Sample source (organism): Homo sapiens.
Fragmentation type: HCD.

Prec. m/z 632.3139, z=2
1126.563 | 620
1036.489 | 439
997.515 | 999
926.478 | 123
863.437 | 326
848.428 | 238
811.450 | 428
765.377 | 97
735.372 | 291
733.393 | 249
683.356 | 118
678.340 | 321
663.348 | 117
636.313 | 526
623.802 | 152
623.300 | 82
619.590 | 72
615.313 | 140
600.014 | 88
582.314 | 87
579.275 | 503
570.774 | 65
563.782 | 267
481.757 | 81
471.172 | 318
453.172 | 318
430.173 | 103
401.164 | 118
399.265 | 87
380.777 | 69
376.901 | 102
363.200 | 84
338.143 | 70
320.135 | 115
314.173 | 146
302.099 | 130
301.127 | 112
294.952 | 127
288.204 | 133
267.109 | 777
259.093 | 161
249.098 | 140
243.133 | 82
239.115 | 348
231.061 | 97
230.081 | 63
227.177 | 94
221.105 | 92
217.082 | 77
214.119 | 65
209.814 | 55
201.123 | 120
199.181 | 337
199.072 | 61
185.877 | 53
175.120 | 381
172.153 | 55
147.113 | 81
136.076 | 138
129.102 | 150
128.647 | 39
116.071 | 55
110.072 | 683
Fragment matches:
| m/z | ion |
|---|---|
| 175.120 | y1 |
| 288.204 | y2 |
| 582.314 | y4 |
| 683.356 | y5 |
| 811.450 | y6 |
| 926.478 | y7 |
| 997.515 | y8 |
| 1126.563 | y9 |
| 563.782 | y9^2 |
| 267.109 | b2 |
| 338.143 | b3 |
| 453.172 | b4 |
| 249.098 | b2-H2O |
| 320.135 | b3-H2O |
| 239.115 | a2 |
| 623.300 | p-H2O^2 |
| 623.802 | p-NH3^2 |
| 110.072 | immonium H |
| 136.076 | immonium Y |
ID: HEADKTYMLR
Assignment confidence: 0.99
Formula: C54H86N16O17S
Intensity explained: 47%
Bond coverage: 8 of 9
Protein: TIP41-like protein (TIPRL, O75663)
Location: 203-212
Residues the ladder does not order: Y7-M8